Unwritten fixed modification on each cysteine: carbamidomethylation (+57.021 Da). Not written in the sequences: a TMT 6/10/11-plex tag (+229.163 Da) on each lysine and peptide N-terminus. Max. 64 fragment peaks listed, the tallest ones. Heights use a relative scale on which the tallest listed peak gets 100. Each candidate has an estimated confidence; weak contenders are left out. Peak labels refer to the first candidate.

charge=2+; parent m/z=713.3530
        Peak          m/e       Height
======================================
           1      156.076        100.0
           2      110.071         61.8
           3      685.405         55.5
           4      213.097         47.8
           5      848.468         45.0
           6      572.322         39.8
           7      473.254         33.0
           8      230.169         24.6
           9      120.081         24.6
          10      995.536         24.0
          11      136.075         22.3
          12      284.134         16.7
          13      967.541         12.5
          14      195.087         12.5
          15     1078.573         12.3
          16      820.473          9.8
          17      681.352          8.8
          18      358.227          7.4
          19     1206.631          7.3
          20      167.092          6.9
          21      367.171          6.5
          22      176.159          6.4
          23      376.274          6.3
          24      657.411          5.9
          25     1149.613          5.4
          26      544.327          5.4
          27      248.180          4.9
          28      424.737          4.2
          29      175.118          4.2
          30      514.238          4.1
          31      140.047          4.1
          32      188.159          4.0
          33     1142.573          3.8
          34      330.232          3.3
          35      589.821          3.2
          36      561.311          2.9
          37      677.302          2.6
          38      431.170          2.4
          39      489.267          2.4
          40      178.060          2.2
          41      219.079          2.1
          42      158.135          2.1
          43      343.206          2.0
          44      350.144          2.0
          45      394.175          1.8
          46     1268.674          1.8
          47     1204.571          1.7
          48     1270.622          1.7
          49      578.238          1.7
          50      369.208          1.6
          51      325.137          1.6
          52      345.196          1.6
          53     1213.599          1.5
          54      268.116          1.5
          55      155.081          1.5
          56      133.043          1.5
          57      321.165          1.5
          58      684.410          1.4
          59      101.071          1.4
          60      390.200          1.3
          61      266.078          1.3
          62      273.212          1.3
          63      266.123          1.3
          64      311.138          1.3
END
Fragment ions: y1 +H (156.076), y2 +G (213.097), y3 +A (284.134), y4 +M[Oxidation] (431.170), y5 +F (578.238), b1 +Q (358.227), b2 +D (473.254), b3 +V (572.322), b4 +I (685.405), b5 +Y (848.468), b6 +F (995.536), b7 +M[Oxidation] (1142.573), b8 +A (1213.599), b9 +G (1270.622), y2-H2O (195.087), y3-H2O (266.123), y4-CH4SO (367.171), y5-CH4SO (514.238), y6-CH4SO (677.302), b7-CH4SO (1078.573), b8-CH4SO (1149.613), b9-CH4SO (1206.631), a1 (330.232), a3 (544.327), a4 (657.411), a5 (820.473), a6 (967.541), parent-CH4SO^2 (681.352), M[Oxidation]A internal (219.079), YF internal (311.138), immonium Q (101.071), immonium H (110.071), immonium F (120.081), immonium Y (136.075), cleaved tag (230.169)
Top candidate: QDVIYFM[Oxidation]AGH [0.99]
Modifications: oxidation on M7; Formula: C62[13C]4H97N14[15N]O18S; Calculated mass: 1424.6961 Da; Precursor error: -3.3 ppm; Intensity explained: 89%; Backbone bonds with an ion: 9 of 9; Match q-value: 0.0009; Specificity: one end was not made by the enzyme

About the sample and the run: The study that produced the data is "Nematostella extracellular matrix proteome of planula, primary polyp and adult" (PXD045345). Source organism: Nematostella vectensis. Recorded for this sample: material: decellularized mesoglea (extracellular matrix). Digestion was done with trypsin. For these measurements the instrument was Q Exactive.